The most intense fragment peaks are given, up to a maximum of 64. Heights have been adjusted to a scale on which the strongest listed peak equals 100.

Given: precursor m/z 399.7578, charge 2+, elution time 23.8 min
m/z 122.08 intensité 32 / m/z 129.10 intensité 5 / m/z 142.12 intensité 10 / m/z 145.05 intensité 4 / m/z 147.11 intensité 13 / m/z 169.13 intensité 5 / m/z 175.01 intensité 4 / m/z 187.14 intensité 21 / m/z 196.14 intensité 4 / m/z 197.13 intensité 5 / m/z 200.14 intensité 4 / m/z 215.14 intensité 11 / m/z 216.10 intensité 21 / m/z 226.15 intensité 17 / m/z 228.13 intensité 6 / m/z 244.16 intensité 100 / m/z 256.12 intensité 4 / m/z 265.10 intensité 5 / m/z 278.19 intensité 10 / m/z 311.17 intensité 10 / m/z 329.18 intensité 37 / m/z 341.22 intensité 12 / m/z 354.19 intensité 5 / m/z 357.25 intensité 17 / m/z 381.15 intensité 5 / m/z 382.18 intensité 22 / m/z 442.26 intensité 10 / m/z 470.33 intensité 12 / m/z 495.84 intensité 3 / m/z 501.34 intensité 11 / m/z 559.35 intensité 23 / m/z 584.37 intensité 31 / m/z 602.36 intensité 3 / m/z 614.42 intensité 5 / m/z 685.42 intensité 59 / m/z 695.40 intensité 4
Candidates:
1. LTNLLPK [50%]
2. LTNLIPK [50%]
Mass alone cannot separate the I and L versions.
Interpreted peaks under the best match: y2+ 244.16, y6+ 685.42, b3+ 329.18, y5+ 584.37, a2+ 187.14, internal TN 216.10, y3+ 357.25, y2-H2O+ 226.15, y1+ 147.11, y4+ 470.33, internal NLL 341.22, b2+ 215.14, b3-H2O+ 311.17, b4+ 442.26, internal NL 228.13, b2-H2O+ 197.13, y1-H2O+ 129.10, internal NL-CO 200.14

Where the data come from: The sample was obtained from Spironucleus salmonicida. Sample details: extract: native anti-HA co-immunoprecipitation eluate. The digest was prepared with trypsin. MS/MS acquired on Orbitrap Fusion Lumos.